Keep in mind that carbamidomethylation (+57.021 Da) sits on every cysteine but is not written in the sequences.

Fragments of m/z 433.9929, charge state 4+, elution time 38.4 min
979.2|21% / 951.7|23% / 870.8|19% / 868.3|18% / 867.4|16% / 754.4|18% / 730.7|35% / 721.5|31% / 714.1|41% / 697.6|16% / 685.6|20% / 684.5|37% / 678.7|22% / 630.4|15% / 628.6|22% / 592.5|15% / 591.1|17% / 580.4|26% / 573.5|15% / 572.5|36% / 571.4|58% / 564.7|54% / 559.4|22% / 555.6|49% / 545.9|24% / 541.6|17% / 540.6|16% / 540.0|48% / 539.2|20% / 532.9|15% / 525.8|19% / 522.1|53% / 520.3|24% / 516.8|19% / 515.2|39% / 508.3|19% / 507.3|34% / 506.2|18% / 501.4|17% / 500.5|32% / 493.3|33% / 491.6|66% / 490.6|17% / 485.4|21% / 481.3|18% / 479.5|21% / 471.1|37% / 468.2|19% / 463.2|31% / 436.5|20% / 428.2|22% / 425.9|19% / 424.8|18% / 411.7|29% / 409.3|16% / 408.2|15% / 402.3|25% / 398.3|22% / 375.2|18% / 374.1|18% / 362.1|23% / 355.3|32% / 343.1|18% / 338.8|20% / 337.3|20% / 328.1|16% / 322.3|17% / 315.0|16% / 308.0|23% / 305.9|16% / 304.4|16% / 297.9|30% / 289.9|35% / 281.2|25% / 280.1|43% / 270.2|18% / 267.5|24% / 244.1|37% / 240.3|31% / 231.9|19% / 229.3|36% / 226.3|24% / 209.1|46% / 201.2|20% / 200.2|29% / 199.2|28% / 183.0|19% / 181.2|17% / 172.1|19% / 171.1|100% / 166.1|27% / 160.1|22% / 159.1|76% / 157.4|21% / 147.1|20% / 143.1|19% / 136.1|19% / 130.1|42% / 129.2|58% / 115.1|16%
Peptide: VAHAQVEQWLAKQPK (prob. 0.99)
Modified residues: none
Formula: C79H125N23O21
Bonds covered: 9 of 14
Source protein: Chaperone protein ClpB (clpB, B7L2I0)
Species: Methylorubrum extorquens
Fragment matches: b2 = 171.1; immonium W = 159.1; y5 = 571.4; y1-H2O = 129.2; y9^2+ = 564.7; a3 = 280.1; y6 = 684.5; y2 = 244.1; b5 = 507.3; y4 = 500.5; b3 = 308.0; y1 = 147.1; y6 isotope = 685.6; a2 = 143.1

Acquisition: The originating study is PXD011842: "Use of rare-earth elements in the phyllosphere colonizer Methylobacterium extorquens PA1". Biological source: Methylorubrum extorquens PA1. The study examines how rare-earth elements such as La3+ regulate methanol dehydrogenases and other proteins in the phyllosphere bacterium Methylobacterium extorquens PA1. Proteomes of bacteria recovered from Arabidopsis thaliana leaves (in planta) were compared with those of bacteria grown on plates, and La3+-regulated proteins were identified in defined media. The sample: strain: PA1; material: bacterial cells. Digestion protease: trypsin. Acquisition details: instrument Orbitrap Fusion, fragmentation HCD. Fragment masses are of low resolution, good to about 0.5 m/z.